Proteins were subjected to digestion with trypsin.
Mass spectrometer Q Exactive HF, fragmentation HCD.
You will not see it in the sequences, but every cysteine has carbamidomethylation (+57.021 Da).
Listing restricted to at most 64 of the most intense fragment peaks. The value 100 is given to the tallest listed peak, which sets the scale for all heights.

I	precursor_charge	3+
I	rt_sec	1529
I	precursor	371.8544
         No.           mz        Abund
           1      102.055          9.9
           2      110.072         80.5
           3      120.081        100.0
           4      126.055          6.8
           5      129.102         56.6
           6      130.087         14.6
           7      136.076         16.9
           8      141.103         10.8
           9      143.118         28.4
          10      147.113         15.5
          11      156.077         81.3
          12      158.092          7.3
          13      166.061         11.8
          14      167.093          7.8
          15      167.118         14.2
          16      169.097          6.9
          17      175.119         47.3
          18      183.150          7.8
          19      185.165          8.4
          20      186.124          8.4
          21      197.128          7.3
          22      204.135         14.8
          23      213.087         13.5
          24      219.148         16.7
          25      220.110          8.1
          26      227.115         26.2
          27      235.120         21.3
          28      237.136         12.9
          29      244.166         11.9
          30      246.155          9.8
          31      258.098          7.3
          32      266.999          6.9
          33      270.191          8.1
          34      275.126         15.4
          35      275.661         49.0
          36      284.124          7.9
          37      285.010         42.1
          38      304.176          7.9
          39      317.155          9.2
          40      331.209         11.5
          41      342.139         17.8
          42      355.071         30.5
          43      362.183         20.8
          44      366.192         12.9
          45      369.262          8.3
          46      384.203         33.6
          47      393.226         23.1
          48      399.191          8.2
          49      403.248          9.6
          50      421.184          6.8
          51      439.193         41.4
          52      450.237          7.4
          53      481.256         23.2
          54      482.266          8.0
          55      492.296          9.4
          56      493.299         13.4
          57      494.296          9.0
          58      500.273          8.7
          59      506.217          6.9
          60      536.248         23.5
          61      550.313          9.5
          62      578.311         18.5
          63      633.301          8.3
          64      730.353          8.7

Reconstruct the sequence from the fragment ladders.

Charge 3+ and m/z 371.8544 put the neutral mass of the precursor at 1112.541 Da.

y-ion series, C-terminus onward, starting at 19.018 (water plus a proton):
y1 156.077: +137.059 = H
y2 227.115: +71.038 = A
y3 342.139: +115.024 = tentatively D
y4 439.193: +97.054 = P
y5 536.248: +97.055 = P
y6 633.301: +97.053 = P
y7 730.353: +97.052 = P
The whole peptide (MH+) lies 383.20 above the last y ion, matching a gap, left open

b series from the N-terminal end, starting value H+ (1.007):
b? 384.203: +383.196 = a gap, left open
b? 481.256: +97.053 = P
b? 578.311: +97.055 = P

What the steps support is <383.196>PPPP<115.024>AH; they leave the rest open.

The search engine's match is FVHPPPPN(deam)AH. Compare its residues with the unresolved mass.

383.196: FVH, 383.196 by calculation
115.024: N(deam), 115.027 by calculation
The whole peptide comes to 1112.540 Da, against 1112.541 measured.

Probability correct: 0.99
Peak assignments: [(110.072, "imm H"), (120.081, "imm F"), (156.077, "y1+"), (213.087, "int PN(deam)"), (219.148, "a2+"), (227.115, "y2+"), (235.120, "int HP"), (237.136, "int VH"), (284.124, "int PN(deam)A"), (317.155, "y6++"), (342.139, "y3+"), (366.192, "b3-H2O+"), (384.203, "b3+"), (421.184, "y4-H2O+"), (439.193, "y4+"), (481.256, "b4+"), (536.248, "y5+"), (550.313, "a5+"), (578.311, "b5+"), (633.301, "y6+"), (730.353, "y7+")]